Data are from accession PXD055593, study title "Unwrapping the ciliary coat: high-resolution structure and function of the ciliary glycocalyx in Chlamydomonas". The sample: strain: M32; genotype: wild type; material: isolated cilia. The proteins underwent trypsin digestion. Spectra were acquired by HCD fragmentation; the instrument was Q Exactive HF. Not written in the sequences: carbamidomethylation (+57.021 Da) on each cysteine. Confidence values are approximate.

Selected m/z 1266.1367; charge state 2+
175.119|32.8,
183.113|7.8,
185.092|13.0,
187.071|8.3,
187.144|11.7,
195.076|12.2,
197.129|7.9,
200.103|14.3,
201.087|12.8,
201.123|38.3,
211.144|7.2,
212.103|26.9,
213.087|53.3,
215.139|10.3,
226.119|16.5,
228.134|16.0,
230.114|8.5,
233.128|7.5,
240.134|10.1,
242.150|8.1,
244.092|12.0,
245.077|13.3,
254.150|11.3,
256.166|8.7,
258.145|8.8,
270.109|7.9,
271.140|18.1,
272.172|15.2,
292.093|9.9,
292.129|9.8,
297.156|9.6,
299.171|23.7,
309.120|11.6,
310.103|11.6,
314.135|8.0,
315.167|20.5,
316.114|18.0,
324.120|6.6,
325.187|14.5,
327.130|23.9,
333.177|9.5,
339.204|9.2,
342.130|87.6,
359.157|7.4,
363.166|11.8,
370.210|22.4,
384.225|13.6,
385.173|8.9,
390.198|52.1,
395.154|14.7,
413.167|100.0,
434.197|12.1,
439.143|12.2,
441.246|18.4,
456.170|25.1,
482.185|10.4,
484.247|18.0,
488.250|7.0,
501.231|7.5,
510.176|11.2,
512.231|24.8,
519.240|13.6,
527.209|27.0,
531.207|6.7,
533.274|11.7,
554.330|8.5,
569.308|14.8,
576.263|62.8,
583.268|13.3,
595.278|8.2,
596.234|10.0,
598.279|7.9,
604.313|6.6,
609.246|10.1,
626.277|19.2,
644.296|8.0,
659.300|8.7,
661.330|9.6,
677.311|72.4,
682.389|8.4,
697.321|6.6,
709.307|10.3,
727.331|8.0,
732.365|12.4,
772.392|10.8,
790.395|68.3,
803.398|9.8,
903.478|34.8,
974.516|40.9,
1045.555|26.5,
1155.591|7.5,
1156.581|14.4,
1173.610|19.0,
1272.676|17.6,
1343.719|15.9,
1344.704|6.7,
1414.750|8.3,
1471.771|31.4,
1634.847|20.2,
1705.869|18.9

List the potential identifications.
SINPDEAVAYGAAVQAAILTGEGGEK, 99%

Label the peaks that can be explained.
internal-PDEA = 413.167 | internal-PDE = 342.130 | y7+ = 677.311 | y8+ = 790.395 | y6+ = 576.263 | y4+ = 390.198 | y10+ = 974.516 | b2+ = 201.123 | y9+ = 903.478 | y16+ = 1471.771 | y11+ = 1045.555 | internal-NPDE = 456.170 | internal-NPD = 327.130 | internal-AVQ = 299.171 | internal-AAVQ = 370.210 | b3+ = 315.167 | y17+ = 1634.847 | y12+ = 1173.610 | y18+ = 1705.869 | internal-QAA = 271.140 | internal-DEA = 316.114 | y13+ = 1272.676 | y14+ = 1343.719 | internal-INP = 325.187 | y12-NH3+ = 1156.581 | internal-GAA = 200.103 | internal-QAAI = 384.225 | y5+ = 519.240 | internal-PDEAVA = 583.268 | internal-GEG = 244.092 | internal-AYGA = 363.166 | internal-AYG = 292.129 | b3-H2O+ = 297.156 | y3+ = 333.177 | y2-H2O+ = 258.145 | internal-AAI = 256.166 | y7-H2O+ = 659.300 | y15+ = 1414.750 | internal-AVA = 242.150 | b7+ = 727.331 | b2-H2O+ = 183.113 | y12-H2O+ = 1155.591 | y5-H2O+ = 501.231 | internal-PDE-H2O = 324.120